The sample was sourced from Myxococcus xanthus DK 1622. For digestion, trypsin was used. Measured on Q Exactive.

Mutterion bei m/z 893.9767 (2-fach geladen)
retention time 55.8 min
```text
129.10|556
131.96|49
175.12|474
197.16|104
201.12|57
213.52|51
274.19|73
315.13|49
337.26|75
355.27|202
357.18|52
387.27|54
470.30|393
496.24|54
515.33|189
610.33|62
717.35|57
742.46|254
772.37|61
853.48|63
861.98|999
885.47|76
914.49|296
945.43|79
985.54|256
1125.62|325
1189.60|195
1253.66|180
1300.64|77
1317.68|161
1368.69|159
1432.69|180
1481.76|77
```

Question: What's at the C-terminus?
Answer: Arginine, i.e. R.

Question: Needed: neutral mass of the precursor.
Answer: That works out to 1785.939 Da: (m/z − 1.00728) × 2.

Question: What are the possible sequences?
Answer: KLLDQGM[Oxidation]AGDNIGALVR [high, 99%]

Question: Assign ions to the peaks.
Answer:
- y1, 175.12
- y2, 274.19
- y3, 387.27
- y5, 515.33
- y7, 742.46
- y9, 914.49
- y10, 985.54
- y12, 1189.60
- y14, 1432.69
- b3, 355.27
- b4, 470.30
- y13-CH4SO, 1253.66
- y13-NH3, 1300.64
- y14-CH4SO, 1368.69
- b3-H2O, 337.26
- parent-CH4SO^2+, 861.98
- parent-NH3^2+, 885.47
- int LDQ, 357.18

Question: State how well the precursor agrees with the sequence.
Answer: The expected m/z is 893.9776, making the error -1.0 ppm.

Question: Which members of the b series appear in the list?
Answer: b3 and b4.

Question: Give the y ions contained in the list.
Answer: y1, y2, y3, y5, y7, y9, y10, y12 and y14.